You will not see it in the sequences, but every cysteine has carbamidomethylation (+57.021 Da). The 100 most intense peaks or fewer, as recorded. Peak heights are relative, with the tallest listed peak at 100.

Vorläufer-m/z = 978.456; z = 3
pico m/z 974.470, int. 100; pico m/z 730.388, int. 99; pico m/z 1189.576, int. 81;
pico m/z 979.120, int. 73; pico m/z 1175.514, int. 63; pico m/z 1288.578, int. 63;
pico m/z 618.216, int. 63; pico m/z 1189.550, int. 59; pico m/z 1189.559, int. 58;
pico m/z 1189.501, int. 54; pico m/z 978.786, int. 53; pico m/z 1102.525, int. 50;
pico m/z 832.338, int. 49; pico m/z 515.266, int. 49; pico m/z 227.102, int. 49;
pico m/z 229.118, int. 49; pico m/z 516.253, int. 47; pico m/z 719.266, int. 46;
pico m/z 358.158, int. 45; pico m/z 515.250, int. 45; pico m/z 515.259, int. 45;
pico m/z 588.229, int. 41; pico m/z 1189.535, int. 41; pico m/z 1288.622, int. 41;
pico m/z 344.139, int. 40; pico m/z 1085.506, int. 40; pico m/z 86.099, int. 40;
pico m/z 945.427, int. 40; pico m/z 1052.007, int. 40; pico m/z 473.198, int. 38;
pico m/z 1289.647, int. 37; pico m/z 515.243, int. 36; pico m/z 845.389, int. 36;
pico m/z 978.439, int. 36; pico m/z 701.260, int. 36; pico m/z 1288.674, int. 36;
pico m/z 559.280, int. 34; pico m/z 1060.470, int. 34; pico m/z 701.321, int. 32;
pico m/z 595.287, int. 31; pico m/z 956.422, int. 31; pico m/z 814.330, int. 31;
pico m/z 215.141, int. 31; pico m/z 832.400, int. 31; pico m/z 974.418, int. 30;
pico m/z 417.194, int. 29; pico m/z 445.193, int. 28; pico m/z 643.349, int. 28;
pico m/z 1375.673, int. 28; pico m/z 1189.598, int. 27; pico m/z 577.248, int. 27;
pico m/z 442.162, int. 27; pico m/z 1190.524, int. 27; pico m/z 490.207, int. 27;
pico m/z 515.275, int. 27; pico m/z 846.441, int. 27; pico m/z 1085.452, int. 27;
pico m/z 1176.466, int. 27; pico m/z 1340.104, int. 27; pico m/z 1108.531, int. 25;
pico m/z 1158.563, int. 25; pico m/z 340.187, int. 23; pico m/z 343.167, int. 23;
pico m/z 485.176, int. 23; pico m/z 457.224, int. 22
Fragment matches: 515.259 (y_4+), 643.349 (y_5+), 730.388 (y_6+), 974.470 (y_8+), 1102.525 (y_9+), 1189.550 (y_10+), 595.287 (y_10++), 1288.622 (y_11+), 1158.563 (y_20++), 343.167 (b_4+), 618.216 (b_6+), 719.266 (b_7+), 832.338 (b_8+), 945.427 (b_9+), 1060.470 (b_10+), 1175.514 (b_11+), 1288.578 (b_12+), 1085.506 (y_9-NH3+), 485.176 (b_5-H2O+), 701.260 (b_7-H2O+), 814.330 (b_8-H2O+), 86.099 (immonium L/I)
Best hit: PSASCDTLLDDIEDIVSQEDSKPQDR
ID confidence: probable, 90%
Chemical formula: C119H193N33O51S; Share of listed intensity explained: 39%; Backbone bonds with an ion: 15 of 25; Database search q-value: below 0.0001; Protein match: Threonylcarbamoyladenosine tRNA methylthiotransferase (CDKAL1, Q5VV42); Position in protein: 2-27; Protein's organism: Homo sapiens; Observed mass: 2932.346 Da

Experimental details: Sample species: Homo sapiens. Sample details: material: induced pluripotent stem cells; strain: 32R1-P32. The digest was prepared with trypsin. Measured on TripleTOF 5600.